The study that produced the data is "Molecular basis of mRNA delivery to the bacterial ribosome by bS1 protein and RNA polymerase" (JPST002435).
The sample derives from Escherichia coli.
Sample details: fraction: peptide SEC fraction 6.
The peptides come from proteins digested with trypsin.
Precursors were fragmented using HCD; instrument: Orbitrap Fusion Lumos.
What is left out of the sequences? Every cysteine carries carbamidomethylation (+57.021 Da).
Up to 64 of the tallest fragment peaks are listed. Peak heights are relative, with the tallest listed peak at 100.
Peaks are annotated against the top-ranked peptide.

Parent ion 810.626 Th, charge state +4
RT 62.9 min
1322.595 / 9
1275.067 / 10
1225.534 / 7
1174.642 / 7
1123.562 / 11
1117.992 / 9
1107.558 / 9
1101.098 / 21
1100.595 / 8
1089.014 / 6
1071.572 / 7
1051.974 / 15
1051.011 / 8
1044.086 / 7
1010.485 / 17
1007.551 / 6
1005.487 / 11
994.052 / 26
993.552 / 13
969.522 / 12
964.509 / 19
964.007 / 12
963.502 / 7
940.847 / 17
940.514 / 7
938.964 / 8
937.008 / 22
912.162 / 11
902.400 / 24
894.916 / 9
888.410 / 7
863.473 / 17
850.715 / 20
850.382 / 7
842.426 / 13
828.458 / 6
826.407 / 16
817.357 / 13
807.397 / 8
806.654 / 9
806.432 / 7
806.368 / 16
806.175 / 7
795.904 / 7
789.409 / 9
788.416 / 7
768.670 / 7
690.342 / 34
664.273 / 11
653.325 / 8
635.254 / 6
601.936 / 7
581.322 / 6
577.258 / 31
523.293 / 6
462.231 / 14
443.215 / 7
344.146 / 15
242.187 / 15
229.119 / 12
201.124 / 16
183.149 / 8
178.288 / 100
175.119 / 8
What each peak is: 175.119 y1 +R, 462.231 y4 +GTE, 229.119 b2 +DI, 842.426 b7, 1005.487 b8 +Y, 1322.595 b11 +MGE, 888.410 b15-NH3(2+), 201.124 a2, 806.368 parent-NH3(4+)
Likeliest peptide: DIKEQEVYMGEIPLM(ox)TDNGTFVINGTER + an aluminium ion in place of three protons (+23.958 Da) (site open)
Posterior probability: 0.25
Competing matches: DIKEQEVYM(ox)GEIPLMTDNGTFVINGTER with an aluminium ion in place of three protons (+23.958 Da); the site is not settled, probability 0.15; anything else, probability 0.60
The site of the modification is ambiguous.
Observed mass: 3238.475 Da